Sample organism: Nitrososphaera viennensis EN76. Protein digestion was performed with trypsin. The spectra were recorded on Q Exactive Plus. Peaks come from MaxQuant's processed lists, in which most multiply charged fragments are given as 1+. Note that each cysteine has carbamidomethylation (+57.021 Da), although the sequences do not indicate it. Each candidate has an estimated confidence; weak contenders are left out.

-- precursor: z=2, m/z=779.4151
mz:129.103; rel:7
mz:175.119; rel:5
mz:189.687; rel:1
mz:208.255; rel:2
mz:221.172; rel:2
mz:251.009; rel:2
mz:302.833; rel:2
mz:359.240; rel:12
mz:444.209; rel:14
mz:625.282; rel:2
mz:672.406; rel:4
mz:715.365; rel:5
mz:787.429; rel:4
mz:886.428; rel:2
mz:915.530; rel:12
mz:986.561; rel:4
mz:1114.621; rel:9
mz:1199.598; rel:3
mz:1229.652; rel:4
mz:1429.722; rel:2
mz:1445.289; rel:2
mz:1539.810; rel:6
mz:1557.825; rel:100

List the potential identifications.
1. KAEDQAKDVVDALR (confidence 99%)

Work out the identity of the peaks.
y1 at 175.119 | y3 at 359.240 | b4 at 444.209 | y6 at 672.406 | y13(2+) at 715.365 | y7 at 787.429 | b8 at 886.428 | y8 at 915.530 | y9 at 986.561 | y10 at 1114.621 | b11 at 1199.598 | y11 at 1229.652 | y13 at 1429.722 | precursor at 1557.825

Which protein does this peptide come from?
Putative ribosome maturation protein SDO1 (NVIE_000230, A0A060HKU3), residues 140 to 153.

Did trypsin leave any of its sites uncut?
n = 2; after K1 and K7.